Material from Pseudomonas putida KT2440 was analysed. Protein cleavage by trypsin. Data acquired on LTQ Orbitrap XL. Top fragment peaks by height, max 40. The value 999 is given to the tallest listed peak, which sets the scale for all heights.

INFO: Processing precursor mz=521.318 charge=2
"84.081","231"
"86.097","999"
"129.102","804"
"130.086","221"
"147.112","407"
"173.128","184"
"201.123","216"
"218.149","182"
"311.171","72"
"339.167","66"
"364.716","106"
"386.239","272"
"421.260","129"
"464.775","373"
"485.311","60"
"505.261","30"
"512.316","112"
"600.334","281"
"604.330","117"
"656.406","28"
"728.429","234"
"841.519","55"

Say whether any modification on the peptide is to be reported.
Nope.

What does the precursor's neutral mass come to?
M = (m/z − 1.00728) × 2 = 1040.621 Da.

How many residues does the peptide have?
10 residues.

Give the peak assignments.
84.08,immonium K-17
86.10,immonium L/I
129.10,y1-18
130.09,y1-17
147.11,y1
173.13,a2
201.12,b2
218.15,y2
364.72,y7^2+
386.24,y4
421.26,y8^2+
464.78,y9^2+
485.31,y5
512.32,precursor-18^2+
600.33,y6
728.43,y7
841.52,y8

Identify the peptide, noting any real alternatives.
LSIKDVPAAK [very strong]

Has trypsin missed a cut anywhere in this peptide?
1 found, after K4.

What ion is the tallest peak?
m/z 86.097 corresponds to immonium L/I, i.e. the immonium ion of leucine or isoleucine.

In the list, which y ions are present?
y1, y2, y4, y5, y6, y7, y8 and y9.